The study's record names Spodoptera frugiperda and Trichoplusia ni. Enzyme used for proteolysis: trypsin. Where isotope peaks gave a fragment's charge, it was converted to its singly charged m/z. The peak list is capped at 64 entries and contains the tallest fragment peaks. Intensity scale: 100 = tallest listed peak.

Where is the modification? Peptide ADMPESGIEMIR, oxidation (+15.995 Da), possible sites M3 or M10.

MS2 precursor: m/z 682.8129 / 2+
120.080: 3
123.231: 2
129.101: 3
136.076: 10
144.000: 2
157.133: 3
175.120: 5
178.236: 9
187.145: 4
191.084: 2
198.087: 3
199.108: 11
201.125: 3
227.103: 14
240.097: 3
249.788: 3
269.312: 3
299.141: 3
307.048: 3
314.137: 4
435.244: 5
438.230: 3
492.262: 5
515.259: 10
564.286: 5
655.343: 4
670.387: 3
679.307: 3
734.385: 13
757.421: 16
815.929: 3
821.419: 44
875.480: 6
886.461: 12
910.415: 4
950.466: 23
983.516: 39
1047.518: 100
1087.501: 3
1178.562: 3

The signal assigned to y7 at 821.419, y8 at 950.466 and y9 at 1047.518 is compatible with M10 and not with M3. The site is M10: ADMPESGIEM[+15.9949]IR.

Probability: 99%
Fragment matches: y1 at 175.120, internal PE-CO at 199.108, internal PE at 227.103, internal PES at 314.137, y3 at 435.244, y9-H2O(2+) at 515.259, y4 at 564.286, y6-CH4SO at 670.387, y6 at 734.385, y7-CH4SO at 757.421, y7 at 821.419, y8 at 950.466, y9-CH4SO at 983.516, y9 at 1047.518, y10 at 1178.562